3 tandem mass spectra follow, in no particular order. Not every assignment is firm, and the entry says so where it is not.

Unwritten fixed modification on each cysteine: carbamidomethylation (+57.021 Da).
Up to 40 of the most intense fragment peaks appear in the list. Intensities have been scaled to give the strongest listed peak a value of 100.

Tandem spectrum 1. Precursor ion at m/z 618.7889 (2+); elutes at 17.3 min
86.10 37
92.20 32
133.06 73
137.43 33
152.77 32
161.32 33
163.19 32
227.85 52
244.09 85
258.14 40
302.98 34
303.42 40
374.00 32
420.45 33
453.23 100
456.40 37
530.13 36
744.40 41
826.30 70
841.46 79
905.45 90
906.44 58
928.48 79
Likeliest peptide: DQSPSQM[+15.9949]ASLR via the M+1 peak (prob. 45%); or anything else (prob. 55%)
Observed mass: 1235.563 Da (M+1 peak)
Peak identities:
453.23  y8 2+
905.45  y8
244.09  b2
928.48  y9-CH4SO
744.40  y7-CH4SO
86.10  imm L/I

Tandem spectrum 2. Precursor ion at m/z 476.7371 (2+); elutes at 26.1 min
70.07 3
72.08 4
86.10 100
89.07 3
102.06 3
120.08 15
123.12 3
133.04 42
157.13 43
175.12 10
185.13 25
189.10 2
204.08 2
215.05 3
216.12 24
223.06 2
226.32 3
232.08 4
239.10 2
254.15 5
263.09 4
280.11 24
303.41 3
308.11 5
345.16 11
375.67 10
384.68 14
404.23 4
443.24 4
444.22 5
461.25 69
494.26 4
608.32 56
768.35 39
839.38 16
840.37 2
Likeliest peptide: LACFGTQR (prob. 99%)
Calculated monoisotopic mass: 951.4596 Da
Cleavages seen: 6 of 7
Observed mass: 951.460 Da
Termini: one end was not made by the enzyme
Peak identities:
86.10  imm L/I
461.25  y4
608.32  y5
157.13  a2
133.04  imm C(cam)
768.35  y6
185.13  b2
280.11  internal CF-CO
839.38  y7
120.08  imm F
384.68  y6 2+
345.16  b3
175.12  y1
375.67  y6-H2O 2+
308.11  internal CF
444.22  y4-NH3
443.24  y4-H2O
404.23  y3
232.08  internal AC
204.08  internal AC-CO

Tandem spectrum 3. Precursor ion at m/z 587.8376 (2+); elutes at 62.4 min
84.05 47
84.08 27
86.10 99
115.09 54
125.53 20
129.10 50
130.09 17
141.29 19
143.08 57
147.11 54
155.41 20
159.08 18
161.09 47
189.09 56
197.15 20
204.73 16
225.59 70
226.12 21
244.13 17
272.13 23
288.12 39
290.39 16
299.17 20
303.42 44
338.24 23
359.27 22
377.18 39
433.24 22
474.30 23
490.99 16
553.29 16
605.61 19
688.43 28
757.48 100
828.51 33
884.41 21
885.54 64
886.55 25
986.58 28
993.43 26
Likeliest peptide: TSTGAGIIDVIK (prob. 99%)
Calculated monoisotopic mass: 1173.6605 Da
Cleavages seen: 7 of 11
Observed mass: 1173.661 Da
Termini: one end was not made by the enzyme
Peak identities:
757.48  y7
86.10  imm L/I
885.54  y9
189.09  b2
147.11  y1
129.10  y1-H2O
161.09  a2
828.51  y8
986.58  y10
84.08  imm K-NH3
474.30  y4
272.13  b3-H2O
359.27  y3
299.17  internal GAGI
159.08  internal TG
130.09  y1-NH3

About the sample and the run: Biological source: Mus musculus. Urea lysis, reduction/alkylation, LysC and trypsin digestion, C18-SCX stage-tip prefractionation, Easy-nLC1200 C18 column, 140 min gradient, Q Exactive HF, label-free quantification. Sample conditions: strain: BV2; material: BV2 microglial cells lysate; time: 6 h. Proteolysis was carried out with trypsin. Measured on Q Exactive HF.